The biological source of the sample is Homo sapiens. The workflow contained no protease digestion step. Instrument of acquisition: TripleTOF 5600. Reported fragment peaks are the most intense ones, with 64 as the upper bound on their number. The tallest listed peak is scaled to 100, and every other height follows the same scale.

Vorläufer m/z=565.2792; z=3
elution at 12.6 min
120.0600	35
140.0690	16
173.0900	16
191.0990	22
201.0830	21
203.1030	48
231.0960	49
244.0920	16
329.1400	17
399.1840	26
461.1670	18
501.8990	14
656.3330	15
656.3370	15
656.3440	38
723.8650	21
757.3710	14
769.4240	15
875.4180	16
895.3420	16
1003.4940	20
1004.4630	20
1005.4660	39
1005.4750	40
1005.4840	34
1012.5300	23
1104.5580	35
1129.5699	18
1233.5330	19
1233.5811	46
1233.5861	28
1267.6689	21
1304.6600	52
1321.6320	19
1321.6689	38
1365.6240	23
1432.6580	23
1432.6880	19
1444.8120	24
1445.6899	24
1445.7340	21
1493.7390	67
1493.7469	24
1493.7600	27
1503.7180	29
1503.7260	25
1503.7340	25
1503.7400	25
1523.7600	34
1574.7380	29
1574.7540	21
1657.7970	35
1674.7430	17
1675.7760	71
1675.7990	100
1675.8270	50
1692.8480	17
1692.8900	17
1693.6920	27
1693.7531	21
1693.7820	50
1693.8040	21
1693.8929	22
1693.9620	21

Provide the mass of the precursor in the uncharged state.
1692.816 Da, the result of (m/z minus 1.00728) times 3.

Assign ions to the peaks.
173.0900 y2-H2O
191.0990 y2
203.1030 a2
231.0960 b2
723.8650 y14-NH3^2
1005.4660 b9
1104.5580 b10
1233.5811 b11
1304.6600 b12
1432.6580 b13
1445.6899 y14-H2O
1503.7180 b14
1574.7380 b15
1693.8040 prec

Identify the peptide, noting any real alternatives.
{"TEAQKGFQDVEAQAAT": "99%"}

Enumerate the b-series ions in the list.
b2, b9, b10, b11, b12, b13, b14 and b15.

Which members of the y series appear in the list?
y2.

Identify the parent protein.
Bone marrow stromal antigen 2 (BST2, Q10589), residues 75 to 90.

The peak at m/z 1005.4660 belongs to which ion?
At m/z 1005.4660 the ion is b9, which denotes the first 9 residues (TEAQKGFQD), charge 1+.